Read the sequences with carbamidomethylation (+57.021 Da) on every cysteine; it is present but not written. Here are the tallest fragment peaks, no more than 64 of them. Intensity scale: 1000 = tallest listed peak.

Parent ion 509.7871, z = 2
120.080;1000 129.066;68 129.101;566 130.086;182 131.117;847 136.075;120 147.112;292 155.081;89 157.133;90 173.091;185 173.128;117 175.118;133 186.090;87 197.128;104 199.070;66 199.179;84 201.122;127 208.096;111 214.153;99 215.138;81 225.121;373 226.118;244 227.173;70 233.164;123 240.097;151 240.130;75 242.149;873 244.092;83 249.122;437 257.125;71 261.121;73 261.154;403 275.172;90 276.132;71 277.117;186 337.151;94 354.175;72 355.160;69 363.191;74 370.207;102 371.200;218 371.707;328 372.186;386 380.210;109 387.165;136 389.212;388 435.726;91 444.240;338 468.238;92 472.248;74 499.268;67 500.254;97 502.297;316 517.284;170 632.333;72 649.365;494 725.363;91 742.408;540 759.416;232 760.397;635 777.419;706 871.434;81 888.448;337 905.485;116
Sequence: LQQFIQNK (almost certain, 99%)
Calculated monoisotopic mass: 1017.5607 Da
Error: -1.1 ppm
Matched intensity: 55%
Backbone bonds with an ion: 7 of 7
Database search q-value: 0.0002
Source protein: Large ribosomal subunit protein bL17m (mrpl-17, Q9N3F3)
Precursor neutral mass: 1017.560 Da
Residues the ladder does not order: none
Assigned peaks: immonium F at 120.080; y1-H2O at 129.101; y1-NH3 at 130.086; y1 at 147.112; a2 at 214.153; b2-NH3 at 225.121; b2 at 242.149; QQ internal at 257.125; y2 at 261.154; QF internal at 276.132; b3 at 370.207; y3-H2O at 371.200; y3-NH3 at 372.186; y3 at 389.212; b4-H2O at 499.268; b4-NH3 at 500.254; y4 at 502.297; y5-NH3 at 632.333; y5 at 649.365; y6-NH3 at 760.397; y6 at 777.419; y7-NH3 at 888.448; y7 at 905.485

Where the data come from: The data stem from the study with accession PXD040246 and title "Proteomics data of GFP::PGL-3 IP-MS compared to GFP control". The sample derives from Caenorhabditis elegans. The sample: material: embryos; treatment: heat stress (26 °C); extract: GFP-Trap immunoprecipitation. The proteins underwent trypsin digestion. Precursors were fragmented using HCD; instrument: Orbitrap Exploris 480.